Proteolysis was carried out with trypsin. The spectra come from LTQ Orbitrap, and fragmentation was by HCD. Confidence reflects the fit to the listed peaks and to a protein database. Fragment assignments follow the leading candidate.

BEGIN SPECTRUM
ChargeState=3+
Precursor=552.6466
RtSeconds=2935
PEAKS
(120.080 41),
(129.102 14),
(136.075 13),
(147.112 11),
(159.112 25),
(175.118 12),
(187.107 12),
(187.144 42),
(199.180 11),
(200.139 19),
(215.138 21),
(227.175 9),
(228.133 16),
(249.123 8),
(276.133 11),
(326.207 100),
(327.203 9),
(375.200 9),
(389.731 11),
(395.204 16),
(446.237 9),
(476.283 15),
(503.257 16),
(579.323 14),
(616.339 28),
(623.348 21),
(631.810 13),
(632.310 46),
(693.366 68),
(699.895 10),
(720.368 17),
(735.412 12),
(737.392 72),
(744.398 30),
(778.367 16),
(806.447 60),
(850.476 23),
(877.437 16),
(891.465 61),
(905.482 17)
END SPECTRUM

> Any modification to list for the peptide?
No, none to report.

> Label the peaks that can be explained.
147.112: y1 +K
476.283: y4 +SNK
623.348: y5 +F
737.392: y6 +N
850.476: y7 +L
699.895: y12^2+
735.412: y13^2+ +A
187.107: b2 +SV
395.204: b4 +AH
579.323: b6 +AL
693.366: b7 +N
806.447: b8 +I
129.102: y1-18
720.368: y6-17
159.112: a2
199.180: IL-28 internal
200.139: LN-28 internal
227.175: IL internal
228.133: LN internal
375.200: LNF internal
120.080: imm F

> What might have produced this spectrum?
SVAHALNILNFSNKK
Est. probability: 99%

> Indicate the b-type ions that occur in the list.
b2, b4, b6, b7 and b8.

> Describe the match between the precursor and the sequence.
Error +1.5 ppm vs. calculated m/z 552.6458.